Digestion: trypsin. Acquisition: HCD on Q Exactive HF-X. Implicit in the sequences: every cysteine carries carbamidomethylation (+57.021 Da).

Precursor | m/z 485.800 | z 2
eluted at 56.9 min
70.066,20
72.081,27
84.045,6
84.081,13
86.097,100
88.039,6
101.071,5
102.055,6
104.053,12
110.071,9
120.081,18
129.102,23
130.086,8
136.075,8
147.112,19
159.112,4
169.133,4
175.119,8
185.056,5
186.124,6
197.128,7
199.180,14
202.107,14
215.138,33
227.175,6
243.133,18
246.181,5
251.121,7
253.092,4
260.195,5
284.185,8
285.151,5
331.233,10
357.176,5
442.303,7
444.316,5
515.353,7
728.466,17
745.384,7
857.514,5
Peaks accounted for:
72.081: imm(V)
84.045: imm(E-H2O)
84.081: imm(K-NH3)
86.097: imm(L/I)
102.055: imm(E)
129.102: y1-H2O
130.086: y1-NH3
147.112: y1
215.138: a2
243.133: b2
260.195: y2
331.233: y3
357.176: b3
444.316: y4
515.353: y5
728.466: y7
857.514: y8
Matches:
1. LENVAIALK [firm, 99%]
Elemental formula: C44H79N11O13
Explained intensity: 62%
Measured neutral mass: 969.585 Da
Order taken from the database: none